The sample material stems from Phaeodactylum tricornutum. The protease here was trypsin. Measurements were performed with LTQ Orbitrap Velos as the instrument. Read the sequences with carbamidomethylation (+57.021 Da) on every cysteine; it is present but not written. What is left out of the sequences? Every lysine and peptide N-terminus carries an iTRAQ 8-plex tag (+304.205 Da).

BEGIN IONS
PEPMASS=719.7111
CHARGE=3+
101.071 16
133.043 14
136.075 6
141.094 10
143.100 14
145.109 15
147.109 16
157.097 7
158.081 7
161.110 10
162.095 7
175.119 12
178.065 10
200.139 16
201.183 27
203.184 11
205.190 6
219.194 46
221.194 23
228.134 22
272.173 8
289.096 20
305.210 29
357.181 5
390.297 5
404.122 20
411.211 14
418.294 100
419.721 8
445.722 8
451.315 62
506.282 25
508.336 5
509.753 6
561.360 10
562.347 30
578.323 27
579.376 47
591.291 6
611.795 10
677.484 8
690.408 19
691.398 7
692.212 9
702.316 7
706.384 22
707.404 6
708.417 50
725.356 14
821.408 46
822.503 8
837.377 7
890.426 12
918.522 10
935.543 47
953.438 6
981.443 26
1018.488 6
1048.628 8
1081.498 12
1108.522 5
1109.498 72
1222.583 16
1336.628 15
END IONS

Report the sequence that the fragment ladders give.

At charge 3+, a precursor m/z of 719.7111 gives a neutral mass of 2156.111 Da.

Stepping through the y ions from the C-terminus, beginning from water plus a proton (19.018):
y1 451.315: +432.297 = K(+304.21)
y2 579.376: +128.061 = Q
y3 708.417: +129.041 = E
y5 935.543: +227.126 = a gap that could be A + R, or L/I + N, or Q + V
y6 1048.628: +113.085 = L/I
Gap from the last y ion to MH+: 1108.49 = a gap, not read here

b ladder, starting at 1.007 for a proton, read from the N-terminus:
b1 418.294: +417.287 = L/I with the terminal +304.21
b2 578.323: +160.029 = C(+57.02)
b3 706.384: +128.061 = Q
b4 821.408: +115.024 = D
b5 981.443: +160.035 = C(+57.02)
b6 1109.498: +128.055 = Q
b7 1222.583: +113.085 = L/I
b8 1336.628: +114.045 = N

The complement of y 708.417 lies 113.08 from b 1336.628: L/I

Peptide matched to the spectrum: ICQDCQINLEQK, computed mass 2156.118 Da. Note that the steps do not separate L from I.

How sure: confident
Marked peaks:
m/z 101.071: Imm-Q
m/z 133.043: Imm-C(cam)
m/z 200.139: internal IN-CO
m/z 228.134: internal IN
m/z 289.096: internal CQ
m/z 305.210: intact tag
m/z 390.297: a1
m/z 404.122: internal CQD
m/z 418.294: b1
m/z 451.315: y1
m/z 561.360: y2-H2O
m/z 562.347: y2-NH3
m/z 578.323: b2
m/z 579.376: y2
m/z 690.408: y3-H2O
m/z 691.398: y3-NH3
m/z 706.384: b3
m/z 708.417: y3
m/z 821.408: b4
m/z 918.522: y5-NH3
m/z 935.543: y5
m/z 981.443: b5
m/z 1048.628: y6
m/z 1081.498: a6
m/z 1109.498: b6
m/z 1222.583: b7
m/z 1336.628: b8